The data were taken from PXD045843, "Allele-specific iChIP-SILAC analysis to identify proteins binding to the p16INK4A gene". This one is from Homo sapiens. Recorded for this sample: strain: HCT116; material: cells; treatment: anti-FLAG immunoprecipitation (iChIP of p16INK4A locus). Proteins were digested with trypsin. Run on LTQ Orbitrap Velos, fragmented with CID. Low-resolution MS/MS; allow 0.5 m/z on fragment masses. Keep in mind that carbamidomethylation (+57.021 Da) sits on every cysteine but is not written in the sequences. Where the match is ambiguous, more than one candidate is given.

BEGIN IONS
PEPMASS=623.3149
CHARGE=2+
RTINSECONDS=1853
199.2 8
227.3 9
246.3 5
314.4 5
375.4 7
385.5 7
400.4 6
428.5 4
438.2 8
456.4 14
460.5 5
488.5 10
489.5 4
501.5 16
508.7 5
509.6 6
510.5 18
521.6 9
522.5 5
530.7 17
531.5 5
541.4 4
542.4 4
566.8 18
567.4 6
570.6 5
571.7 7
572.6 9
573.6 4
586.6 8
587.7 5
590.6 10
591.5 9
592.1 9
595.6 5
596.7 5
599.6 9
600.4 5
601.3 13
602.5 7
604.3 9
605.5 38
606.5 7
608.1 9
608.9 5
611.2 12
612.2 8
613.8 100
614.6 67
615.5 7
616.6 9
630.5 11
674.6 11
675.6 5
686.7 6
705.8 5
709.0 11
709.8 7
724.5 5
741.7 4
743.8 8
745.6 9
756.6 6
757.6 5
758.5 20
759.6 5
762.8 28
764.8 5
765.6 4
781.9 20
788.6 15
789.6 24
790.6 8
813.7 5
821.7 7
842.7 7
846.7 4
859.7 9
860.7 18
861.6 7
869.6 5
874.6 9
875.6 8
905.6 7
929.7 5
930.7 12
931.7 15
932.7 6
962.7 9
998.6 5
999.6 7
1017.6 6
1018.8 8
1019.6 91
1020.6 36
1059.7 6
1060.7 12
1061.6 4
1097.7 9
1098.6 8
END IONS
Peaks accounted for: 199.2: a(2) | 227.3: b(2) | 400.4: y(3) | 488.5: b(5) | 489.5: b(5) M+1 | 501.5: y(4) | 510.5: y(9)++ | 616.6: b(6) | 630.5: y(5) | 745.6: b(7) | 758.5: y(6) | 759.6: y(6) M+1 | 846.7: b(8) | 905.6: y(7) | 962.7: y(8) | 1019.6: y(9) | 1020.6: y(9) M+1
Candidates:
#1 LLGGFQETCSK(+6) 99%
Chemical formula: C47[13C]6H86N14O18S
Mass error: -1.1 ppm
Matched intensity: 24%
Source protein: Guanine nucleotide-binding protein-like 3 (GNL3, Q9BVP2)
Precursor neutral mass: 1244.615 Da